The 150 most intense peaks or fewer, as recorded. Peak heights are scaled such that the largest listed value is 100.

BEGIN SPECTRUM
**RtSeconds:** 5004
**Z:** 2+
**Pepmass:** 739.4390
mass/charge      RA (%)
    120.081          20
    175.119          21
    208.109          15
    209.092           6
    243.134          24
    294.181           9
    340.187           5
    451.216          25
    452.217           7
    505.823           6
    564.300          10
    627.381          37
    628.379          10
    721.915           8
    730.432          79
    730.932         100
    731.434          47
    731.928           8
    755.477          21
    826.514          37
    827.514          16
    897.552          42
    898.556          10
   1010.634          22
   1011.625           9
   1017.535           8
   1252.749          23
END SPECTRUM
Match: QPLELAAKPELIR (high)
Calculated mass: 1476.8664 Da
Precursor error: -2.0 ppm
Cleavages seen: 6 of 12
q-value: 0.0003
Source protein: Protein LHCP TRANSLOCATION DEFECT (CHLRE_12g551950v5, A8IYJ6)
Protein positions: 141-153
Residues the ladder does not order: Q1-E4, P9-I12
What each peak is:
175.119  y1
627.381  y5
755.477  y6
826.514  y7
897.552  y8
1010.634  y9
505.823  y9²⁺
208.109  b2-H2O
209.092  b2-NH3
451.216  b4-NH3
564.300  b5-NH3
730.432  parent-H2O²⁺
730.932  parent-NH3²⁺
243.134  internal LE
340.187  internal PLE
452.217  b4-NH3+i
628.379  y5+i
731.434  parent-NH3²⁺+i
827.514  y7+i
898.556  y8+i

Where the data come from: Source organism: Chlamydomonas reinhardtii. Protein digestion was performed with trypsin. Instrument of acquisition: Orbitrap Fusion.